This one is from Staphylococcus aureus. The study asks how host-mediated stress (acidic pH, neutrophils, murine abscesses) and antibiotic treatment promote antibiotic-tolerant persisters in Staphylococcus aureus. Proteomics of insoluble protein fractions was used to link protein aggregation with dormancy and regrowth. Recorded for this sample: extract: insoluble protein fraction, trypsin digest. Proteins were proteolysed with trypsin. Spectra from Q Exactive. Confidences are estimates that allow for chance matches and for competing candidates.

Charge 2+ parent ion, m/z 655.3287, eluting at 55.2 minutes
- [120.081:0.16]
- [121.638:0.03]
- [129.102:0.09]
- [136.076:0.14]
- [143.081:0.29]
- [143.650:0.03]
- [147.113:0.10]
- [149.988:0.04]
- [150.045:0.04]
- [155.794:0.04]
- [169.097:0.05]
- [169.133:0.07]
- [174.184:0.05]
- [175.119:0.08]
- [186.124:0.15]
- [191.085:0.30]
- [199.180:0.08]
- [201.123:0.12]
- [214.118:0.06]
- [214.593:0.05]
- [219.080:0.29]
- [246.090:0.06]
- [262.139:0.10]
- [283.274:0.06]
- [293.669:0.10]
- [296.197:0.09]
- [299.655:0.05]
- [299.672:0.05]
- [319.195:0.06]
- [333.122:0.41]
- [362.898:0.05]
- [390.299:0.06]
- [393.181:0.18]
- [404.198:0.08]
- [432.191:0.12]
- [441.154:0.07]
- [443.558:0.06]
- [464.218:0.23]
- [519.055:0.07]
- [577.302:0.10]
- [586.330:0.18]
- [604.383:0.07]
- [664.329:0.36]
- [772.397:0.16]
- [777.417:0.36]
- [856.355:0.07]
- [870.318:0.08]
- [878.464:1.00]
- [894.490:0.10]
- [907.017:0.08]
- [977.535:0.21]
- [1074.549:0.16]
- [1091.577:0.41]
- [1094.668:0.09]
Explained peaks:
ion	m/z
y8	878.464
b3	333.122
y10	1091.577
y6	664.329
y7	777.417
a2	191.085
b2	219.080
y4	464.218
y9	977.535
y3	393.181
y10-NH3	1074.549
internal NV-CO	186.124
b4	432.191
internal VT	201.123
y5	577.302
y2	262.139
y1	147.113
y1-H2O	129.102
a4	404.198
internal MN	246.090
internal NV	214.118
Call: SMNVTLSLAMDK
Confidence: confident
Modifications: none
Calculated monoisotopic mass: 1308.6418 Da
Intensity explained: 64%
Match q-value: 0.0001
Organism: Staphylococcus aureus
Precursor neutral mass: 1308.643 Da
Order not shown by the fragments: S1-M2